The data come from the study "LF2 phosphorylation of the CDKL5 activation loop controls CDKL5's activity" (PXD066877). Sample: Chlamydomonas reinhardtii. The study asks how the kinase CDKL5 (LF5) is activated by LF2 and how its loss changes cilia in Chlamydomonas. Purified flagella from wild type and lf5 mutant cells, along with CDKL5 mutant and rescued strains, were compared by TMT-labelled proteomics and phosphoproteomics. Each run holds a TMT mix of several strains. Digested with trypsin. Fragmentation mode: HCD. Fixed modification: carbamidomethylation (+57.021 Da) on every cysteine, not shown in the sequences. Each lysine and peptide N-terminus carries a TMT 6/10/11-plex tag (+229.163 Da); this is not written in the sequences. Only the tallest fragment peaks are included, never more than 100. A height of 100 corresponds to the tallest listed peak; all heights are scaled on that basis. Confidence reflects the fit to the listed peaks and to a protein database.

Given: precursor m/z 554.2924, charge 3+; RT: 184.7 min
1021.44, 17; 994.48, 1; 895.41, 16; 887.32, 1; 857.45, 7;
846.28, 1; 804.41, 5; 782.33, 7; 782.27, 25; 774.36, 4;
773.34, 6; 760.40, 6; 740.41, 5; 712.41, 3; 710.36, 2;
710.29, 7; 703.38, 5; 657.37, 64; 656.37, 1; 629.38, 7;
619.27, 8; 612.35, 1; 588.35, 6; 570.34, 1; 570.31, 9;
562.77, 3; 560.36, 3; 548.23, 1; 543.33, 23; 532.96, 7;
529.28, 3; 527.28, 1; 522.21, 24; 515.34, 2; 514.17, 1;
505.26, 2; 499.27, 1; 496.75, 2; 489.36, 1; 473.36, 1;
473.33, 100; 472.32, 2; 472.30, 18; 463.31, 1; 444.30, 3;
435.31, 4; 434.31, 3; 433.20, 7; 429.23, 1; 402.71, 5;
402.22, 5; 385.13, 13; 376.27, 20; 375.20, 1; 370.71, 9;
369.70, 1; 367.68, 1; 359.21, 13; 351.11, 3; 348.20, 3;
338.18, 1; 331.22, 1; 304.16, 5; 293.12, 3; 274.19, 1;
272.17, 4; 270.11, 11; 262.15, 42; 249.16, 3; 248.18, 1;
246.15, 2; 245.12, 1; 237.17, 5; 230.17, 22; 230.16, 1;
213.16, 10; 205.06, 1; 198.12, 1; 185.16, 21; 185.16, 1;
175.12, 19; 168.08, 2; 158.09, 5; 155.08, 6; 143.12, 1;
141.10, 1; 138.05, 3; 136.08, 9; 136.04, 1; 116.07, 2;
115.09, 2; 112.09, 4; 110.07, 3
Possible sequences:
  ELANM[Oxidation]PGDDPK [0.99]
Modifications: oxidation on M5; Theoretical neutral mass: 1659.8544 Da; Intensity explained: 49%; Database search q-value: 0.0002; Source protein: PLD phosphodiesterase domain-containing protein (CHLRE_03g145127v5, A0A2K3DV97); Position in protein: 2098-2108; Measured neutral mass: 1659.855 Da; Residues the ladder does not order: none
Matched peaks: {"230.17": "tag ion", "237.17": "y2++", "270.11": "internal PGD", "331.22": "a1+", "359.21": "b1+", "376.27": "y1+", "385.13": "internal PGDD", "429.23": "y6++", "444.30": "a2+", "472.30": "b2+", "473.33": "y2+", "515.34": "a3+", "532.96": "parent-CH4SO+++", "543.33": "b3+", "570.34": "y3-H2O+", "588.35": "y3+", "629.38": "a4+", "657.37": "b4+", "703.38": "y4+", "740.41": "b5-CH4SO+", "760.40": "y5+", "804.41": "b5+", "857.45": "y6+"}